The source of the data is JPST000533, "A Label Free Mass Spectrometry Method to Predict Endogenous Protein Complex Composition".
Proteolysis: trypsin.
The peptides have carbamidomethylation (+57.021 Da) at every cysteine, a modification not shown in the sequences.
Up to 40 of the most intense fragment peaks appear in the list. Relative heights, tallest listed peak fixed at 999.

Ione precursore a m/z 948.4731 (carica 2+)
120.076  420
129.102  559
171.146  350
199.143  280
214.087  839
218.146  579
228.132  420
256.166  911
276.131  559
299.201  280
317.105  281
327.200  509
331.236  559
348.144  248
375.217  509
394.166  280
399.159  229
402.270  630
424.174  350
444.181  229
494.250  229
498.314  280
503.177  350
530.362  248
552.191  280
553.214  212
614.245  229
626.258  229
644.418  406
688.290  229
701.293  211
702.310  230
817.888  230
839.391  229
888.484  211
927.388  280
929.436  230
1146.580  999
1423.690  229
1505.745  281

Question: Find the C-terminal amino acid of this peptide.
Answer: That is lysine (K).

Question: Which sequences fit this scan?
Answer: {"VVGAFM(ox)EGGSGDENKALAK": "secure, 99%"}

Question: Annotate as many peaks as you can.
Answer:
1146.580: y12
256.166: b3
402.270: y4
218.146: y2
129.102: y1-H2O
331.236: y3
327.200: b4
228.132: int VGA
644.418: y6
171.146: a2
199.143: b2
530.362: y5
888.484: y8

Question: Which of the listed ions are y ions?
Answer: y2, y3, y4, y5, y6, y8 and y12.

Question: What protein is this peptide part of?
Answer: Monodehydroascorbate reductase 1, peroxisomal (MDAR1, Q9LFA3), residues 391 to 409; number of other genes with the same peptide: 1.

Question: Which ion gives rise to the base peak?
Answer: m/z 1146.580, ion y12, the last 12 residues (GGSGDENKALAK), charge 1+.

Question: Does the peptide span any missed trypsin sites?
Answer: Cleavage was missed after K15, for a total of 1.